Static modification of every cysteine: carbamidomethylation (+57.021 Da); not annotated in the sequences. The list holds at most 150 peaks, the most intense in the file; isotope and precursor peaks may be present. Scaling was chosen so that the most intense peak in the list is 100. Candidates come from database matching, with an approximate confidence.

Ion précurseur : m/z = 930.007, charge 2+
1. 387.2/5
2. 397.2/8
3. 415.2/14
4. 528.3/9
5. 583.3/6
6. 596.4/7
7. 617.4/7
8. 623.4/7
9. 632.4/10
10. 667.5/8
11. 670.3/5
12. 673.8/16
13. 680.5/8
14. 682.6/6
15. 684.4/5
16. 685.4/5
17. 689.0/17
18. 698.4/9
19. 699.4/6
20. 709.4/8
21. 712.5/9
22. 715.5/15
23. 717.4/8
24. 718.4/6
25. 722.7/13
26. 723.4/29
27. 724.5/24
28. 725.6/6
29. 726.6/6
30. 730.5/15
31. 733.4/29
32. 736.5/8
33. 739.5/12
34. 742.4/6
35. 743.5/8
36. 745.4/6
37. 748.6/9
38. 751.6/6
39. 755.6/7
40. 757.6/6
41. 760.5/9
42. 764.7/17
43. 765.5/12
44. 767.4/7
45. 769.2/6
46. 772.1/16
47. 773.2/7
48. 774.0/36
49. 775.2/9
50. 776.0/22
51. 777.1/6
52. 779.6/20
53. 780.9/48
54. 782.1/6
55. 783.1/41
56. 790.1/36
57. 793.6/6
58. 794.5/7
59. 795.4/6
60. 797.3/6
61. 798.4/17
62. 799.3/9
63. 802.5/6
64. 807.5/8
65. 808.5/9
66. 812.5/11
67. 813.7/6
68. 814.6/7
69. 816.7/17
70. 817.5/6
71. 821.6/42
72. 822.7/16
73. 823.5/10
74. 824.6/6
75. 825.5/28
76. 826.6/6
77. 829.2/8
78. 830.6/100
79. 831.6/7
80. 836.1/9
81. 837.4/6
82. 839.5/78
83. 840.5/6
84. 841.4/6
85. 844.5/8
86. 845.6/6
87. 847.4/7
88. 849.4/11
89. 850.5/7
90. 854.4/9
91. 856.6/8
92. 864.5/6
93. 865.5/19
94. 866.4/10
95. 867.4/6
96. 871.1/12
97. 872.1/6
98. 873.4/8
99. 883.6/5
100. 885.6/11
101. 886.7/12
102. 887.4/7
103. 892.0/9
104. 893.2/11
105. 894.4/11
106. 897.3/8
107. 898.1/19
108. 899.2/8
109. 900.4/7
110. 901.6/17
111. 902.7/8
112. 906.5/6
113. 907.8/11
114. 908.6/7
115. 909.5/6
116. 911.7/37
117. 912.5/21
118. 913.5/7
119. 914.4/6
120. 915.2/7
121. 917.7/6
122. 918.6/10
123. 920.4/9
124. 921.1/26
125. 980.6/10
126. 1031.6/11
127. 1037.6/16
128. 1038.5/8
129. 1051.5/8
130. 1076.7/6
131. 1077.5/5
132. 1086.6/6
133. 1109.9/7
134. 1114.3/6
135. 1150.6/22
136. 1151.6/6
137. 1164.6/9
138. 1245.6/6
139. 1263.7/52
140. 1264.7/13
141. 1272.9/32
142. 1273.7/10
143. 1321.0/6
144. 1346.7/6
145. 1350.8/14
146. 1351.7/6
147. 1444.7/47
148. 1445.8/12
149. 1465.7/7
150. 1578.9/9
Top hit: ITSLPAM(+15.99)HLGLLSDLVY
Estimated confidence: 0.99
Mods: oxidation on M7; Calculated mass: 1857.9910 Da; Explained intensity: 25%; Cleavages seen: 13 of 16; Precursor neutral mass: 1857.999 Da
Assignments:
387.2	a4
397.2	b4-H2O
415.2	b4
583.3	b6
596.4	y5
709.4	y6
730.5	b7
779.6	y14²⁺
790.1	b15²⁺
839.5	b16²⁺
849.4	b8-H2O
850.5	b8-H2O iso1
873.4	y16²⁺
921.1	precursor-H2O²⁺
980.6	b9
1037.6	b10
1038.5	b10 iso1
1150.6	b11
1151.6	b11 iso1
1263.7	b12
1264.7	b12 iso1
1350.8	b13
1351.7	b13 iso1
1444.7	y13
1445.8	y13 iso1
1465.7	b14
1578.9	b15

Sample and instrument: Synthetic tryptic peptide pools, 1 h LC gradient, Orbitrap Fusion Lumos, DDA with HCD, ion trap CID, ETD fragmentation methods. Sample conditions: run type: standard; material: synthetic tryptic peptide pool. Note that fragmentation was by CID. Expect fragment mass errors of up to 0.5 m/z. No biological sample was used; the peptides were synthesised.